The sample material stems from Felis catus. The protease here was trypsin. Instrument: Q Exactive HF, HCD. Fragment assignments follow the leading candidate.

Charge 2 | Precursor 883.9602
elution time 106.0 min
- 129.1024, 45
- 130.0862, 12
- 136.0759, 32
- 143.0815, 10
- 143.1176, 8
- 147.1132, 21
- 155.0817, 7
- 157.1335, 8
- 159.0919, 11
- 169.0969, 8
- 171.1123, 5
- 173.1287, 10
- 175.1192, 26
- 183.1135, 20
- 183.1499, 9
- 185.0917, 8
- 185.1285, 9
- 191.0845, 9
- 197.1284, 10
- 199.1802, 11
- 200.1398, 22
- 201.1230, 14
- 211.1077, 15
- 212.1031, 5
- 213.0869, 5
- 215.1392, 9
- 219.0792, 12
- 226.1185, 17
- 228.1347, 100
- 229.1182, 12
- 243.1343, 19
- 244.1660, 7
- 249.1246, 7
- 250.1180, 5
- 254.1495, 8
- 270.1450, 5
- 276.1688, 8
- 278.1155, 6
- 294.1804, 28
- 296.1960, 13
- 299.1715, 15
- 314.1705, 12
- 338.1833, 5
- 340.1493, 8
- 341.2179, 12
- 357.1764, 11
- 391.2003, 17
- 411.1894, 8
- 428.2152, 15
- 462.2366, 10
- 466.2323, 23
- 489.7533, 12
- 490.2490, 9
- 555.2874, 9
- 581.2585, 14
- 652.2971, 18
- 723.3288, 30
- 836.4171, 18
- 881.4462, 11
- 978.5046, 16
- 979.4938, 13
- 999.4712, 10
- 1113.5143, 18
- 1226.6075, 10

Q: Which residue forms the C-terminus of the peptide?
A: Lysine [K].

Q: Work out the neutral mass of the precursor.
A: Neutral mass: 1765.906 Da; formula: (m/z − 1.00728) × 2.

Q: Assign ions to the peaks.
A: 147.1132 = y1 | 294.1804 = y2 | 466.2323 = y4 | 581.2585 = y5 | 652.2971 = y6 | 723.3288 = y7 | 836.4171 = y8 | 999.4712 = y9 | 1113.5143 = y10 | 1226.6075 = y11 | 228.1347 = b2 | 341.2179 = b3 | 129.1024 = y1-18 | 130.0862 = y1-17 | 276.1688 = y2-18 | 391.2003 = y3-18 | 211.1077 = b2-17 | 200.1398 = a2 | 143.0815 = AA internal | 157.1335 = AI-28 internal | 185.1285 = AI internal | 215.1392 = LE-28 internal | 243.1343 = LE internal | 250.1180 = NY-28 internal | 278.1155 = NY internal | 299.1715 = AIN internal | 314.1705 = LEA internal | 357.1764 = NLE internal | 428.2152 = NLEA internal | 462.2366 = AINY internal | 136.0759 = immonium Y

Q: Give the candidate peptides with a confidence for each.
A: LNLEAINYLAADGDFK
Conf.: 99%

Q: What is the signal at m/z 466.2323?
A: Ion: y4. m/z: 466.2323. Corresponds to the last 4 residues (GDFK), charge 1+.

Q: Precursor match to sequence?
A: The calculated m/z is 883.9516, so the error is +9.7 ppm.

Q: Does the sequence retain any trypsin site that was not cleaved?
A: No.

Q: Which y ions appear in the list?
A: y1, y2, y4, y5, y6, y7, y8, y9, y10 and y11.